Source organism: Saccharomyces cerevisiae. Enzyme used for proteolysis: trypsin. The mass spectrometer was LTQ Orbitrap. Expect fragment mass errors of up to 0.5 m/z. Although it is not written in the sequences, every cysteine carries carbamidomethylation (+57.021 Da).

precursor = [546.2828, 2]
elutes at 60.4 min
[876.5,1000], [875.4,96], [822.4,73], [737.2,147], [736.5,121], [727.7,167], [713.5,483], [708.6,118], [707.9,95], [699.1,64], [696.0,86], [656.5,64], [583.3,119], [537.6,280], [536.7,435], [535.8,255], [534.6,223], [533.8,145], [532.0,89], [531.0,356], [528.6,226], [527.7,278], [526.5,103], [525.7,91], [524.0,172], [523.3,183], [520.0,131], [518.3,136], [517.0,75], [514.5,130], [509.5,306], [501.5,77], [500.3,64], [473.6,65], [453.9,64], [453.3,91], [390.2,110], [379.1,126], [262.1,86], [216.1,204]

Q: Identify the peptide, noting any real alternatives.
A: SQYGFLQSR[Label:13C(6)] (confidence 0.99)

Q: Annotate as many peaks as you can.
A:
ion	m/z
b2	216.1
b3	379.1
y4	509.5
b5	583.3
y5	656.5
y6	713.5
y7	876.5

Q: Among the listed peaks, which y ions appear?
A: y4, y5, y6 and y7.

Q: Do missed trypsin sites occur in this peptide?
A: No site was missed.

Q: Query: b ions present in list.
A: b2, b3 and b5.